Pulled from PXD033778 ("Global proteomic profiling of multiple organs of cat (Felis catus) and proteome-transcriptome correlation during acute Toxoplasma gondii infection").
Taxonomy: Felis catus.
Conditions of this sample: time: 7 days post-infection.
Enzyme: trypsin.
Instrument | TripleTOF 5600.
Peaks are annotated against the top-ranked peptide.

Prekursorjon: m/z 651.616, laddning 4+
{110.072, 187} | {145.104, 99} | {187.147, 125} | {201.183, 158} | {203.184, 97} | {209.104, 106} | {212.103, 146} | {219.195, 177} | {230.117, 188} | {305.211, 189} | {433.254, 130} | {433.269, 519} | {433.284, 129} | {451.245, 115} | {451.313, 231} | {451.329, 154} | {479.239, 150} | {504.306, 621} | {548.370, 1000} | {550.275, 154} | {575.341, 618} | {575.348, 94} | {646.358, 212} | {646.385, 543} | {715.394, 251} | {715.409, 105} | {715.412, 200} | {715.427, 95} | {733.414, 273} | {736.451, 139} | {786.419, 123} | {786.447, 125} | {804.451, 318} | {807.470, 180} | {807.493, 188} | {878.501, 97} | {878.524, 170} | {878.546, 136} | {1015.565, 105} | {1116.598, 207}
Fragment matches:
y_1 +K(+304.21) 451.313
y_2 +P 548.370
y_4 +ST 736.451
y_5 +A 807.493
y_6 +A 878.524
y_7 +H 1015.565
b_1 +(+304.21)-Q 433.269
b_2 +A 504.306
b_3 +A 575.348
b_4 +A 646.385
b_5 +S 733.414
b_6 +A 804.451
b_5-H2O 715.409
b_6-H2O 786.447
b_9-H2O 1116.598
int(HA) 209.104
H immonium 110.072
tag ion 305.211
Best match: (+304.21)-QAAASATQTIAAAQHAASTPK(+304.21)
Conf.: near certain
Elemental formula: C97[13C]14H187N33[15N]2O36
Theoretical neutral mass: 2602.4288 Da
Cleavages seen: 12 of 20
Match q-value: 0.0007
Protein: Talin 1 (TLN1, A0ABI7X3Y4)
Location: 940-960
Residues the ladder does not order: T7-Q14, S18-T19